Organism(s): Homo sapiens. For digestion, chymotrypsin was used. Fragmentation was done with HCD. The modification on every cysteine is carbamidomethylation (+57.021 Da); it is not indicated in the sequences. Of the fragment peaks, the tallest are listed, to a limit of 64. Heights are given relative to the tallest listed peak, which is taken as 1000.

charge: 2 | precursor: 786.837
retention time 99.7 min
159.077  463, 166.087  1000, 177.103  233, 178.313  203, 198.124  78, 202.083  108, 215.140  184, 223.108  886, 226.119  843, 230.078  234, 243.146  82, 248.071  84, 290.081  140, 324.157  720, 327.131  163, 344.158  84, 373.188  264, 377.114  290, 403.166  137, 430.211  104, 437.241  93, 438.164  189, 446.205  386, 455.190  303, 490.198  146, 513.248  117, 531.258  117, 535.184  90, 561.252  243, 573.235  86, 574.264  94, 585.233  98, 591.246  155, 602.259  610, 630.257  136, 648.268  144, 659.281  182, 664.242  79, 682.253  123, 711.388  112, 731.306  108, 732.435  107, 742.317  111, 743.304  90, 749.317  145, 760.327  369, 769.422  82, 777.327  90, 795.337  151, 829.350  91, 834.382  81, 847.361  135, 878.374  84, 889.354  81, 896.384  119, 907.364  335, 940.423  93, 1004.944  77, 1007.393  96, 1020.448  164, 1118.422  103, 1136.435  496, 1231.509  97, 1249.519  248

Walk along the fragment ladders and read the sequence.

The precursor at m/z 786.837 with charge 2+ has a neutral mass of 1571.659 Da.

From the C-terminus, the y series, with water plus one proton (19.018) as its origin:
y1 166.087: +147.069 = F
y2 223.108: +57.021 = G
y3 324.157: +101.049 = T
y4 437.241: +113.084 = L/I
MH+ exceeds the last y ion by 1135.43, corresponding to an unresolved gap

We read the b series from the N-terminus, starting from a proton (1.007):
b2 230.078: +229.071 = perhaps D + N (order unknown)
b3 327.131: +97.053 = P
b4 455.190: +128.059 = Q
b5 602.259: +147.069 = F
b6 659.281: +57.022 = G
b7 760.327: +101.046 = T
b8 847.361: +87.034 = S
b9 1007.393: +160.032 = C(+57.02)
b10 1136.435: +129.042 = E
b11 1249.519: +113.084 = L/I
From the final b ion to the whole peptide (MH+ minus water): 305.14 = an unresolved gap

These singly charged ions give only part of the sequence: (229.071 Da)PQFGTSCELTGF. Read L as L or I.

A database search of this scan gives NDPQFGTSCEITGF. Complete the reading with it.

ND accounts for the 229.071 gap (calc. 229.070).
Peptide mass: 1571.656 Da (calculated).

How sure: near certain
Explained peaks:
m/z 166.087: y1
m/z 223.108: y2
m/z 324.157: y3
m/z 437.241: y4
m/z 230.078: b2
m/z 327.131: b3
m/z 455.190: b4
m/z 602.259: b5
m/z 659.281: b6
m/z 760.327: b7
m/z 847.361: b8
m/z 1007.393: b9
m/z 1136.435: b10
m/z 1249.519: b11
m/z 795.337: y7-H2O
m/z 896.384: y8-H2O
m/z 438.164: b4-NH3
m/z 585.233: b5-NH3
m/z 742.317: b7-H2O
m/z 743.304: b7-NH3
m/z 829.350: b8-H2O
m/z 1118.422: b10-H2O
m/z 1231.509: b11-H2O
m/z 202.083: a2
m/z 574.264: a5
m/z 159.077: GT internal
m/z 198.124: PQ-CO internal
m/z 215.140: IT internal
m/z 226.119: PQ internal
m/z 248.071: SC internal
m/z 290.081: CE internal
m/z 373.188: PQF internal
m/z 377.114: SCE internal
m/z 403.166: CEI internal
m/z 430.211: PQFG internal
m/z 490.198: SCEI internal
m/z 531.258: PQFGT internal